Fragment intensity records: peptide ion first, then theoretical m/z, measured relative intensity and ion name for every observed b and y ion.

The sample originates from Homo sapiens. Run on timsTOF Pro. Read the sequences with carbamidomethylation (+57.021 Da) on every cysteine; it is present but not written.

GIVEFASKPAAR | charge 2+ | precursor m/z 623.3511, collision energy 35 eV
```text
* 700.410 (999) = y_7+
* 629.373 (890) = y_6+
* 270.181 (806) = b_3+
* 414.246 (705) = y_4+
* 976.521 (625) = y_9+
* 542.341 (587) = y_5+
* 847.478 (547) = y_8+
* 1075.589 (469) = y_10+
* 617.329 (291) = b_6+
* 399.224 (282) = b_4+
* 546.292 (268) = b_5+
* 317.193 (236) = y_3+
* 832.456 (210) = b_8+
* 704.361 (121) = b_7+
```

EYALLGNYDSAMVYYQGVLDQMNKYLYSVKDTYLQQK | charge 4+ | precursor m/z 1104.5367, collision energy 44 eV
```text
* 1039.473 (999) = b_9+
* 364.150 (975) = b_3+
* 590.318 (576) = b_5+
* 1197.542 (496) = b_11+
* 895.452 (448) = y_7+
* 477.234 (424) = b_4+
* 1023.547 (384) = y_8+
* 647.340 (184) = b_6+
```

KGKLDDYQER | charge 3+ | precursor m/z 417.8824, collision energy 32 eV
```text
* 314.219 (999) = b_3+
* 595.283 (508) = y_4+
* 710.310 (423) = y_5+
* 542.330 (339) = b_5+
* 304.162 (330) = y_2+
* 432.220 (330) = y_3+
* 825.337 (305) = y_6+
* 938.421 (152) = y_7+
```